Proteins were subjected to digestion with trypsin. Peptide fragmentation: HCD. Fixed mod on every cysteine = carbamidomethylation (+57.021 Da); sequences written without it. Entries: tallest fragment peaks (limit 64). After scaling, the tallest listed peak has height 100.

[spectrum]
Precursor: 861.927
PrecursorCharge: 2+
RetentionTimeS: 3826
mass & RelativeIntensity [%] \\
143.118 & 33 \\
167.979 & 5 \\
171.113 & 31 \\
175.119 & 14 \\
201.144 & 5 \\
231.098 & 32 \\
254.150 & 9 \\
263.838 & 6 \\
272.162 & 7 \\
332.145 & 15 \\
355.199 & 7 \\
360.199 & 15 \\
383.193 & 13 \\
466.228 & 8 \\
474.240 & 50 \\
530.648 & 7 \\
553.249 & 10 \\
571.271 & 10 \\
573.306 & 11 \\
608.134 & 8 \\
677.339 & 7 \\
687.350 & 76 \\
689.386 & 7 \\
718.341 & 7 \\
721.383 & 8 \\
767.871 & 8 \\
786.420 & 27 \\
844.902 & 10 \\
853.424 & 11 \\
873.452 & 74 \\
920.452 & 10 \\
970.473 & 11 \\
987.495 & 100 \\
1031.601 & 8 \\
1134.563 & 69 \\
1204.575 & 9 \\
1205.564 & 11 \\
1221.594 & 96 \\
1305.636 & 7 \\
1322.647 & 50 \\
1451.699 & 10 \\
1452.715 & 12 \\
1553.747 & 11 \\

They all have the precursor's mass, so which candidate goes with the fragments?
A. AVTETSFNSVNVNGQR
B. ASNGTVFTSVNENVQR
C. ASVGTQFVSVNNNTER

AVTETSFNSVNVNGQR, listed as A.

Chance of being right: 99%
Labelled peaks: 175.119 y1, 360.199 y3, 474.240 y4, 573.306 y5, 687.350 y6, 786.420 y7, 873.452 y8, 987.495 y9, 1134.563 y10, 1221.594 y11, 1322.647 y12, 171.113 b2, 272.162 b3, 970.473 y9-NH3, 1204.575 y11-NH3, 767.871 y14-H2O++, 254.150 b3-H2O, 383.193 b4-H2O, 571.271 b6-H2O, 718.341 b7-H2O, 143.118 a2, 231.098 internal-TE, 332.145 internal-TET